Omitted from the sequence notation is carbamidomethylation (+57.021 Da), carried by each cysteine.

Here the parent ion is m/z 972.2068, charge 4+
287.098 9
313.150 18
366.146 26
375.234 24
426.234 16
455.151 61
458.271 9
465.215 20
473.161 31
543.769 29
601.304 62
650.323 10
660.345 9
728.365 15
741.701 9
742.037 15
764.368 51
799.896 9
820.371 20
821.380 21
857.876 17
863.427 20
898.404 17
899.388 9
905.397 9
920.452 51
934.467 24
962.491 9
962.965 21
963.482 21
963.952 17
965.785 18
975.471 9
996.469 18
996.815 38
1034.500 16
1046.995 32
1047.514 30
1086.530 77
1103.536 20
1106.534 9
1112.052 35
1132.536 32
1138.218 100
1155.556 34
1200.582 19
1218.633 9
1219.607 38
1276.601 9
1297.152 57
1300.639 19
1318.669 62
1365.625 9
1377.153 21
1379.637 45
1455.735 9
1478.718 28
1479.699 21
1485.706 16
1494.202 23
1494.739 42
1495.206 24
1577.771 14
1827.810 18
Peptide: GGDGGEPSQLPHCPSVSPSAQPWTHPGQSQLFADLSR isolated at M+1 [0.90]
Molecular formula: C167H250N50O56S | Calculated monoisotopic mass: 3883.7972 Da | Matched intensity: 47% | Bonds covered: 13 of 36 | Residues the ladder does not order: G2-G4, G5-E6, P7-L10, P11-H12, P14-V16, P18-Q21, P22-T24, P26-A33, L35-R37
Fragment matches:
ion	m/z
b4	287.098
int PSQ	313.150
y3	375.234
int PSQL	426.234
b6-H2O	455.151
b6	473.161
int PSQLPH	660.345
y13 2+	728.365
y20 3+	741.701
y20 3+ iso1	742.037
y15-NH3 2+	863.427
b10	898.404
y16 2+	920.452
y17-H2O 2+	975.471
y27 3+	996.469
y20-NH3 2+	1103.536
y20 2+	1112.052
b33 3+	1132.536
y31 3+	1138.218
y21 2+	1155.556
y36 3+	1276.601
y24 2+	1297.152
y12-H2O	1300.639
y12	1318.669
y25 2+	1377.153
y13	1455.735
y27-NH3 2+	1485.706
y27 2+	1494.202

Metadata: Source species: Homo sapiens. Sample details: material: colon mucosal biopsy (sigmoid colon); clinical group: healthy; treatment: snap frozen; time: 0 min before stabilization; method: label-free nanoLC-MS/MS, Q Exactive Plus, positive HCD. Cleavage enzyme: trypsin. These are HCD spectra.